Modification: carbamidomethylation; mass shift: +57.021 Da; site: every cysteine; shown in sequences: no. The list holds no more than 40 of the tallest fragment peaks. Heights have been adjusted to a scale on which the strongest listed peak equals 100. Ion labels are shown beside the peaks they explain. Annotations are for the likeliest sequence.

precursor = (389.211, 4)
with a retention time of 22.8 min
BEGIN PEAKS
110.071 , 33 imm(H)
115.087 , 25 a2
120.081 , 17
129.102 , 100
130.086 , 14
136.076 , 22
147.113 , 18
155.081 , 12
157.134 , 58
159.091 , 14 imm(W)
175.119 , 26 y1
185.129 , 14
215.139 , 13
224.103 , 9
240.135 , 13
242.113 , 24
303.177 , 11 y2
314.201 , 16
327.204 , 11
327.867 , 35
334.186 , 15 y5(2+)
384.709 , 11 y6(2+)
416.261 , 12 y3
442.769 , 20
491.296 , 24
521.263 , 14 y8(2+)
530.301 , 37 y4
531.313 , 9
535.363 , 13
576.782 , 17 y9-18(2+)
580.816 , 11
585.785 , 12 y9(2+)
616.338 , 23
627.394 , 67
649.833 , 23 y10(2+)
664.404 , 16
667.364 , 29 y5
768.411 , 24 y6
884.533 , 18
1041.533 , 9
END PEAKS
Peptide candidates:
  AAIKESWTHNIQR - firm
Modified residues: none
Formula: C68H108N22O20
Calculated monoisotopic mass: 1552.8110 Da
Bonds covered: 9 of 12

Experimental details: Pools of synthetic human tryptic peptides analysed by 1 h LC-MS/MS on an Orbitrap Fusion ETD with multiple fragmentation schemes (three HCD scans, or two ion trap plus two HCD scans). MS/MS fragmentation: HCD. Sample: chemically synthesised peptides.